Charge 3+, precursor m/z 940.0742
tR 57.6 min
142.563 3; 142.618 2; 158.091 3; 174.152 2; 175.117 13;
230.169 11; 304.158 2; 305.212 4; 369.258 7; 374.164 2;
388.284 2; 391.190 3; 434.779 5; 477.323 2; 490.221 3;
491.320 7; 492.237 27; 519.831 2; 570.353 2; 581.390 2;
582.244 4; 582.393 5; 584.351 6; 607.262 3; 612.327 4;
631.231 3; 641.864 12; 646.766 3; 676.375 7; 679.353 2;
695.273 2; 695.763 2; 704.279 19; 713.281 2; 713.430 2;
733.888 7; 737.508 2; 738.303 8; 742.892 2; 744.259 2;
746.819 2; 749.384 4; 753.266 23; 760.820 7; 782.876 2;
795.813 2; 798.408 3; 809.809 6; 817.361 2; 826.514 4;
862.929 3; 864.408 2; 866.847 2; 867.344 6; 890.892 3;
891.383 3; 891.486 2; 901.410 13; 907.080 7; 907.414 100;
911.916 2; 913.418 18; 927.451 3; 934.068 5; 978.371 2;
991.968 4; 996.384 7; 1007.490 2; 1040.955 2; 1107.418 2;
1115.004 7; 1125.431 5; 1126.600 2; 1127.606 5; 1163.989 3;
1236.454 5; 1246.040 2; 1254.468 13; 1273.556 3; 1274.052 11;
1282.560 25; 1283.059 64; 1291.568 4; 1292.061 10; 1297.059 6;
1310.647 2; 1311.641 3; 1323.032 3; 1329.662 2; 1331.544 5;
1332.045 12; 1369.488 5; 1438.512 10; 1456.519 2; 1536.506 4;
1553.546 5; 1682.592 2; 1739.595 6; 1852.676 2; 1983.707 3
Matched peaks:
- 175.117: y1 +R
- 304.158: y2 +E
- 391.190: y3 +S
- 492.237: y4 +T
- 607.262: y5 +D
- 738.303: y6 +M
- 867.344: y7 +E
- 996.384: y8 +E
- 1125.431: y9 +E
- 1254.468: y10 +E
- 1369.488: y11 +D
- 737.508: b1 +(+304.21)-K(+304.21)
- 369.258: b1^2+
- 434.779: b2^2+ +M
- 491.320: b3^2+ +L
- 519.831: b4^2+ +G
- 584.351: b5^2+ +E
- 641.864: b6^2+ +D
- 782.876: b8^2+ +S(+79.97)D
- 911.916: b10^2+ +EE
- 1040.955: b12^2+ +EE
- 1163.989: b14^2+ +MD
- 158.091: y1-NH3
- 374.164: y3-NH3
- 978.371: y8-H2O
- 1107.418: y9-H2O
- 1236.454: y10-H2O
- 1438.512: y12-H3PO4
- 1553.546: y13-H3PO4
- 1682.592: y14-H3PO4
- 1739.595: y15-H3PO4
- 1852.676: y16-H3PO4
- 676.375: b7-H3PO4^2+
- 733.888: b8-H3PO4^2+
- 798.408: b9-H3PO4^2+
- 862.929: b10-H3PO4^2+
- 927.451: b11-H3PO4^2+
- 991.968: b12-H3PO4^2+
- 1115.004: b14-H3PO4^2+
- 1273.556: b17-H3PO4^2+
- 907.414: precursor-H3PO4^3+
- 934.068: precursor-H2O^3+
- 305.212: intact tag
Likeliest peptide: (+304.21)-K(+304.21)MLGEDS(+79.97)DEEEEMDTSER
Match confidence: firm, 99%
Mass error: -7.5 ppm | Cleavages seen: 17 of 17 | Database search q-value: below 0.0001 | Species: Homo sapiens | Observed mass: 2817.201 Da

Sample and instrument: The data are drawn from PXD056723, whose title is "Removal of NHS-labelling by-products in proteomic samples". The study covers Homo sapiens and Bos taurus. Sample conditions: strain: Expi293; material: cell line tryptic peptides; treatment: pooled quench conditions; extract: phosphopeptide enriched (Zr IMAC); pooled channels: Tris, hydroxylamine, methylamine quench. Digestion protease: trypsin. MS2 spectra: HCD, acquired on Orbitrap Ascend.